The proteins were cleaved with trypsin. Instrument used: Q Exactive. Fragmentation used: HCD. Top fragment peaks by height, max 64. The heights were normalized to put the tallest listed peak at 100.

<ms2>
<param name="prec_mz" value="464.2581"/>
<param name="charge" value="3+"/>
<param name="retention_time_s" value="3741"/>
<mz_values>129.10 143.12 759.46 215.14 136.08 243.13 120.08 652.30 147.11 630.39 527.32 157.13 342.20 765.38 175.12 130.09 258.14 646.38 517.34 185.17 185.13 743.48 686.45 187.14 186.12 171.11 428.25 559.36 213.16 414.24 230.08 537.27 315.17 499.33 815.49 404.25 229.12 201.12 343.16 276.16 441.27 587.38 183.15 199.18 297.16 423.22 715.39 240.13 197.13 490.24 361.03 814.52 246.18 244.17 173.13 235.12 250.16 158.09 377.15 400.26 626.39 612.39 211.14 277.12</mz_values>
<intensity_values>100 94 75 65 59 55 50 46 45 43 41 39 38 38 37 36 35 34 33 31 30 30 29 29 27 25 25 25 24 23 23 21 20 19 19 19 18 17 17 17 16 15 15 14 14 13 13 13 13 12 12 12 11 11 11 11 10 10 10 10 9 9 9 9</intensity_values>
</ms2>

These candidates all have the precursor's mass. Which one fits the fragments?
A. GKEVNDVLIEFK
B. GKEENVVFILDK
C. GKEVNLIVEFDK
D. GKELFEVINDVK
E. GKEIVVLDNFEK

It is E, GKEIVVLDNFEK. Looking at matched b and y ions, we get 5 for A, 3 for B, 4 for C, 5 for D and 11 for E.

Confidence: confident
Ion assignments:
imm. F: 120.08
y1-H2O: 129.10
y1-NH3: 130.09
y1: 147.11
b2: 186.12
y2-H2O: 258.14
y2: 276.16
b3-H2O: 297.16
b3: 315.17
internal-EIV: 342.20
internal-LDN: 343.16
internal-DNF: 377.15
a4: 400.26
y3: 423.22
b4: 428.25
internal-EIVV: 441.27
a5: 499.33
b5: 527.32
y4: 537.27
b6: 626.39
y5: 652.30
y6: 765.38